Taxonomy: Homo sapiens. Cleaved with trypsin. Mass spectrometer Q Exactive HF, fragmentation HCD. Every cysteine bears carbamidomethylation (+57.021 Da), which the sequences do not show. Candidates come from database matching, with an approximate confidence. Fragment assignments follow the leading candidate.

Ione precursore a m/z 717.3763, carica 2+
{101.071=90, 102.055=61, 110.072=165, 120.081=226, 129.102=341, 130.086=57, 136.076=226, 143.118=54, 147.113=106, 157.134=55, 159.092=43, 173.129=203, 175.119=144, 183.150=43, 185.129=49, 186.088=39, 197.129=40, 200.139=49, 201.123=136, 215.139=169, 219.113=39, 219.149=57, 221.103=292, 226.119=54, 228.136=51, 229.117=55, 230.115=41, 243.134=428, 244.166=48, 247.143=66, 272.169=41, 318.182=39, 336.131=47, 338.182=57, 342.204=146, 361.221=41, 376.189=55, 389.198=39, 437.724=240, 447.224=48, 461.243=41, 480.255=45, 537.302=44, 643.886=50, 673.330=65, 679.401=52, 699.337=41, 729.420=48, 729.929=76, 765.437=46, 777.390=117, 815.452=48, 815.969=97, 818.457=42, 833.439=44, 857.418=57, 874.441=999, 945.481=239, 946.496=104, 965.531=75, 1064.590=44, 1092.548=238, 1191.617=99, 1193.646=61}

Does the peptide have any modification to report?
Negative.

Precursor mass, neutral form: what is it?
1432.738 Da, the result of (m/z minus 1.00728) times 2.

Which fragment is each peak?
102.055: Imm-E; 120.081: Imm-F; 136.076: Imm-Y; 175.119: y1; 201.123: internal EV-CO; 215.139: a2; 219.113: internal FA; 219.149: internal VF-CO; 229.117: internal EV; 243.134: b2; 247.143: internal VF; 318.182: internal VFA; 342.204: b3; 376.189: internal EVF; 389.198: y7 2+; 437.724: y8 2+; 447.224: internal EVFA; 480.255: y4; 777.390: y7; 857.418: y8-NH3; 874.441: y8; 945.481: y9; 1092.548: y10; 1191.617: y11

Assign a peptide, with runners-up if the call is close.
- IEVFAPPAEAYAR, probability 99%

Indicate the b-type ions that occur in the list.
b2 and b3.